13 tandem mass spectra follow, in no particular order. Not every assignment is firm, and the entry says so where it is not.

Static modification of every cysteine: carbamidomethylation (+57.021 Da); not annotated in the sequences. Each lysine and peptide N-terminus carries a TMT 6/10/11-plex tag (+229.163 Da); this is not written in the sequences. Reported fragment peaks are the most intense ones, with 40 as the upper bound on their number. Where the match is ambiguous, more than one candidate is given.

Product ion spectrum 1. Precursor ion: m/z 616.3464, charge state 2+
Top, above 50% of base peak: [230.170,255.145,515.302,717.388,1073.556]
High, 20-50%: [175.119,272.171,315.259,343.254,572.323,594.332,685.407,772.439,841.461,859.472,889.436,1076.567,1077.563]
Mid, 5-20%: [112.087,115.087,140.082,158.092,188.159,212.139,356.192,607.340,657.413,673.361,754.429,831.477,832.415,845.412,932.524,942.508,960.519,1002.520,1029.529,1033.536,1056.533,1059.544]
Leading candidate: IGDGLSSTPR
Reliability: 99%
Alternative assignments: n/a
Bond coverage: 9 of 9
Ion assignments: y1 +R 175.119, y2 +P 272.171, y7 717.388, y8 +D 832.415, y9 +G 889.436, b1 +I 343.254, b3 +GD 515.302, b4 +G 572.323, b5 +L 685.407, b6 +S 772.439, b7 +S 859.472, b8 +T 960.519, y1-17 158.092, y2-17 255.145, y3-17 356.192, b6-18 754.429, b7-18 841.461, b8-18 942.508, a1 315.259, a5 657.413, a7 831.477, a8 932.524, parent-18^2 607.340, imm R-17 112.087, tag ion 230.170

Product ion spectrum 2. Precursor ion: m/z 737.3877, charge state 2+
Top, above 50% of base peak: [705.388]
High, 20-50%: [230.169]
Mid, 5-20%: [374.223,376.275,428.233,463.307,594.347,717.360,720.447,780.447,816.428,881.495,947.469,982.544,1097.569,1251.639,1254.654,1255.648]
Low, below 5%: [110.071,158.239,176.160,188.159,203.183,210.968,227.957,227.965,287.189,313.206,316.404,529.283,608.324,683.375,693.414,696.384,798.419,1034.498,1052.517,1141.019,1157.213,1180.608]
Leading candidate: M[Oxidation]DTTSVMSK
Reliability: 99%
Alternative assignments: n/a
Bond coverage: 8 of 8
Ion assignments: y1 +K 376.275, y2 +S 463.307, y3 +M 594.347, y4 +V 693.414, y5 +S 780.447, y6 +T 881.495, y7 +T 982.544, y8 +D 1097.569, b2-64 428.233, b3-64 529.283, b5-64 717.360, b6-64 816.428, b7-64 947.469, b8-64 1034.498, parent-64^2 705.388, tag ion 230.169

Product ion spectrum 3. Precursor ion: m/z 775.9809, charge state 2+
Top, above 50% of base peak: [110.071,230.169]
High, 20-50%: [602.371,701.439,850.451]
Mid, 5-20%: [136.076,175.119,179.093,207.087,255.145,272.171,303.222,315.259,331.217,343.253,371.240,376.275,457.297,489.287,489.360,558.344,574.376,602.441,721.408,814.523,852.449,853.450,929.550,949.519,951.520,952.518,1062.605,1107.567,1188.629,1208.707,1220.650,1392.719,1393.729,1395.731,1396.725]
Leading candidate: INTYEVLIK
Reliability: 99%
Alternative assignments: n/a
Bond coverage: 8 of 8
Ion assignments: y1 +K 376.275, y2 +I 489.360, y3 +L 602.441, y8 1208.707, b1 +I 343.253, b2 +N 457.297, b3 +T 558.344, b4 +Y 721.408, b5 +E 850.451, b6 +V 949.519, b7 +L 1062.605, a1 315.259, imm Y 136.076, tag ion 230.169

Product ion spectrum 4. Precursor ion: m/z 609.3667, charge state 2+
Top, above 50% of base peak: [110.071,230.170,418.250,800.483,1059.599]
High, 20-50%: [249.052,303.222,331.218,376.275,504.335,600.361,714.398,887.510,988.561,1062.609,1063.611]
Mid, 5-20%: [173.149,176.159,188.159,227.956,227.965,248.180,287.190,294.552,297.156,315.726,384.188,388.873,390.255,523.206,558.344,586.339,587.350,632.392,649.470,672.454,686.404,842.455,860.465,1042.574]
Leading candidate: TSPAQQK
Reliability: 99%
Alternative assignments: n/a
Bond coverage: 5 of 6
Ion assignments: y1 +K 376.275, y2 +Q 504.335, y3 +Q 632.392, y5 +PA 800.483, y6 +S 887.510, b1 +T 331.218, b2 +S 418.250, b4 +PA 586.339, b5 +Q 714.398, b6 +Q 842.455, y4-17 686.404, a1 303.222, a2 390.255, a4 558.344, parent-18^2 600.361, internal-PAQ 297.156, internal-SPAQ 384.188, tag ion 230.170

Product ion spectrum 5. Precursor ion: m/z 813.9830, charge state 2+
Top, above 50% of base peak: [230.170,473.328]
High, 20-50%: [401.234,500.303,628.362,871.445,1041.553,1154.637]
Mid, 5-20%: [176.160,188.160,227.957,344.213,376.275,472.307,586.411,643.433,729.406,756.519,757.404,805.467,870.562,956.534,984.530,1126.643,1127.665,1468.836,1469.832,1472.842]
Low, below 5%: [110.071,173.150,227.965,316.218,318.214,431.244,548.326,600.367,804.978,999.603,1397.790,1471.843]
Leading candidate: NGVQENLGLPK
Reliability: 99%
Alternative assignments: n/a
Bond coverage: 10 of 10
Ion assignments: y1 +K 376.275, y2 +P 473.328, y3 +L 586.411, y4 +G 643.433, y5 +L 756.519, y6 +N 870.562, y7 +E 999.603, y8 +Q 1127.665, b1 +N 344.213, b2 +G 401.234, b3 +V 500.303, b4 +Q 628.362, b5 +E 757.404, b6 +N 871.445, b7 +L 984.530, b8 +G 1041.553, b9 +L 1154.637, a1 316.218, a3 472.307, a4 600.367, a5 729.406, a7 956.534, a9 1126.643, parent-18^2 804.978, parent-17^2 805.467, tag ion 230.170

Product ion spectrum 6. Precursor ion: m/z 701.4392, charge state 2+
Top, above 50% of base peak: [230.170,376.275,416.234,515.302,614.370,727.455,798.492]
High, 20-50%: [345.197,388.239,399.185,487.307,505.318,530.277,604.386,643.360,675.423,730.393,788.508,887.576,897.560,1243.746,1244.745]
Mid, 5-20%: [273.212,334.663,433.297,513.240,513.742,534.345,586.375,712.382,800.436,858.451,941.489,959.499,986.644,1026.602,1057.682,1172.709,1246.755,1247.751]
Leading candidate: DAVVLAVEK
Reliability: 99%
Alternative assignments: n/a
Bond coverage: 8 of 8
Ion assignments: y1 +K 376.275, y2 +E 505.318, y3 +V 604.386, y4 +A 675.423, y5 +L 788.508, y6 +V 887.576, y7 +V 986.644, y8 +A 1057.682, b1 +D 345.197, b2 +A 416.234, b3 +V 515.302, b4 +V 614.370, b5 +L 727.455, b6 +A 798.492, b7 +V 897.560, b8 +E 1026.602, y3-18 586.375, a2 388.239, a3 487.307, tag ion 230.170

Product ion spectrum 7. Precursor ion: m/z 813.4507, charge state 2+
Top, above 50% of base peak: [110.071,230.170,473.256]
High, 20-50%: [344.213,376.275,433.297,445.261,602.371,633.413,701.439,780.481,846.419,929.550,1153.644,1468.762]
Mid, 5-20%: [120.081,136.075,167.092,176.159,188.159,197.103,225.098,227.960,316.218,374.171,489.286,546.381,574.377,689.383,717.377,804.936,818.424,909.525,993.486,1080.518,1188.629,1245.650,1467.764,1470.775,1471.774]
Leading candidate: NEPFEFSLGK
Reliability: 99%
Alternative assignments: n/a
Bond coverage: 8 of 9
Ion assignments: y1 +K 376.275, y2 +G 433.297, y3 +L 546.381, y4 +S 633.413, y5 +F 780.481, y6 +E 909.525, y8 +PF 1153.644, b1 +N 344.213, b2 +E 473.256, b4 +PF 717.377, b5 +E 846.419, b6 +F 993.486, b7 +S 1080.518, a1 316.218, a2 445.261, a4 689.383, a5 818.424, parent-17^2 804.936, internal-EPF 374.171, imm F 120.081, tag ion 230.170

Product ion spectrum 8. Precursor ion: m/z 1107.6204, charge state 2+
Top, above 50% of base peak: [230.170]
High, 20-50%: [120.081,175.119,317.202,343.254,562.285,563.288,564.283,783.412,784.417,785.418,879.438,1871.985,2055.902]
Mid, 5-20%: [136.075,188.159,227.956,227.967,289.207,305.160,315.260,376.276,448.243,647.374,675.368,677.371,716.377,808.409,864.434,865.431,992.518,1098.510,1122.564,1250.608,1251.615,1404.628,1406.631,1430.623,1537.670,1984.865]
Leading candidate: LPLLNVNQALSLEEFER
Reliability: 60%
Alternative assignments: n/a
Ion assignments: y1 +R 175.119, y16 1871.985, b1 +L 343.254, a1 315.260, imm F 120.081, tag ion 230.170

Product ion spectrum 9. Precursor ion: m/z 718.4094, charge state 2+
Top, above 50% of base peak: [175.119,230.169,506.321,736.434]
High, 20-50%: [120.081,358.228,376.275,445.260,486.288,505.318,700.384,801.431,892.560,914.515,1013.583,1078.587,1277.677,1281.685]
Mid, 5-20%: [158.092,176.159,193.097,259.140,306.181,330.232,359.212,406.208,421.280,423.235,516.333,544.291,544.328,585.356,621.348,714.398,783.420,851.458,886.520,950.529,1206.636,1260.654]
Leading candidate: QQVDTLVFTR
Reliability: 99%
Alternative assignments: n/a
Bond coverage: 8 of 9
Ion assignments: y1 +R 175.119, y3 +FT 423.235, y6 +TLV 736.434, y7 +D 851.458, y8 +V 950.529, y9 +Q 1078.587, b1 +Q 358.228, b2 +Q 486.288, b3 +V 585.356, b4 +D 700.384, b5 +T 801.431, b6 +L 914.515, b7 +V 1013.583, y1-17 158.092, y2-17 259.140, y3-17 406.208, b5-18 783.420, a1 330.232, a6 886.520, imm F 120.081, tag ion 230.169

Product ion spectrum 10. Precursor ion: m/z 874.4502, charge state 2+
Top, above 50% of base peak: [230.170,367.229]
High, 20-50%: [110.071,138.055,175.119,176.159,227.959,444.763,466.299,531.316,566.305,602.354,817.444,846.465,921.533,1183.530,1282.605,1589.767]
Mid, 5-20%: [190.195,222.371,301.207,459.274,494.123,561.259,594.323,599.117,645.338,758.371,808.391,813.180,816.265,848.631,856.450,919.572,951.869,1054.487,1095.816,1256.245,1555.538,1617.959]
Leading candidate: HVVEQVHEEQER
Reliability: 99%
Alternative assignments: n/a
Bond coverage: 7 of 11
Ion assignments: y1 +R 175.119, y4 +EQE 561.259, y8 1054.487, y9 +E 1183.530, y10 +V 1282.605, b1 +H 367.229, b2 +V 466.299, b6 921.533, b8^2 +HE 594.323, imm H 110.071, tag ion 230.170

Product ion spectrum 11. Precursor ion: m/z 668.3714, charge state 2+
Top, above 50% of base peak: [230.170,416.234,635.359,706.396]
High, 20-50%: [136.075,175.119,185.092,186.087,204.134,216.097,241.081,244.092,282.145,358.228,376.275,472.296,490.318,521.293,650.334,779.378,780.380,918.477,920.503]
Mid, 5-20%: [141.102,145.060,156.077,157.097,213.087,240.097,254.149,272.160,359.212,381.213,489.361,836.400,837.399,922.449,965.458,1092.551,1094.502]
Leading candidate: ADPFADGGK
Reliability: 90%
Alternative assignments: n/a
Bond coverage: 3 of 8
Ion assignments: y1 +K 376.275, y3 +GG 490.318, y7 920.503, b2 +AD 416.234, tag ion 230.170

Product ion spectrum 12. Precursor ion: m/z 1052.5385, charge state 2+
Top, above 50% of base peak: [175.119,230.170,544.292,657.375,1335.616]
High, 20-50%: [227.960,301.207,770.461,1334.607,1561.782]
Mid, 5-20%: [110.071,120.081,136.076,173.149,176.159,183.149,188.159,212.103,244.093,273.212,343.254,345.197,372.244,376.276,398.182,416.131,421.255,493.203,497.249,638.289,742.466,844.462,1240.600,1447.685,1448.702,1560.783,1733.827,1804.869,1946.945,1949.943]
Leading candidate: AAGDLIPWNVAEQYGDR
Reliability: 90%
Alternative assignments: n/a
Bond coverage: 7 of 16
Ion assignments: y1 +R 175.119, y5 638.289, y11 1334.607, y12 +I 1447.685, y13 +L 1560.783, b1 +A 301.207, b2 +A 372.244, b4 +GD 544.292, b5 +L 657.375, b6 +I 770.461, y4-17 493.203, a1 273.212, a6 742.466, internal-AGD 244.093, internal-PWN 398.182, internal-PWNV 497.249, imm Y 136.076, tag ion 230.170

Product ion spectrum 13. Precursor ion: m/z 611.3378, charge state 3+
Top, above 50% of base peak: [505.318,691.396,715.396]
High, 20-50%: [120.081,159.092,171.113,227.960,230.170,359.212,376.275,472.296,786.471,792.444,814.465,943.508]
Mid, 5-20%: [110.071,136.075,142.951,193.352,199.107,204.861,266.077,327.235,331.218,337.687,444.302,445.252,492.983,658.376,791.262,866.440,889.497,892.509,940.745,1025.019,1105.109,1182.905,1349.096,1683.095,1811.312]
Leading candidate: EIWGVEPTWEK
Reliability: 99%
Alternative assignments: n/a
Bond coverage: 10 of 10
Ion assignments: y1 +K 376.275, y2 +E 505.318, y3 +W 691.396, y4 +T 792.444, y5 +P 889.497, y5^2 445.252, b1 +E 359.212, b2 +I 472.296, b3 +W 658.376, b4 +G 715.396, b5 +V 814.465, b6 +E 943.508, y3-17^2 337.687, a1 331.218, a2 444.302, a5 786.471, internal-PT-28 171.113, internal-PT 199.107, imm W 159.092, tag ion 230.170

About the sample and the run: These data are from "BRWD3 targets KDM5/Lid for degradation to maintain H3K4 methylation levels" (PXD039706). The sample comes from Drosophila melanogaster. 18-24 h embryos lysed in NP40 buffer; anti-HA magnetic bead IP; methanol/chloroform precipitation, trypsin digestion, TMT10plex labelling, pooled; MudPIT (C18/SCX) nanoLC-MS/MS with data-dependent HCD on Orbitrap. Experimental condition: material: embryos; time: 18-24 h after egg laying; extract: anti-HA immunoprecipitation; mixed conditions: BRWD3-HA IP and Oregon-R control IP, 3 replicates each. Digestion enzyme: trypsin. Setup: Orbitrap Fusion, HCD.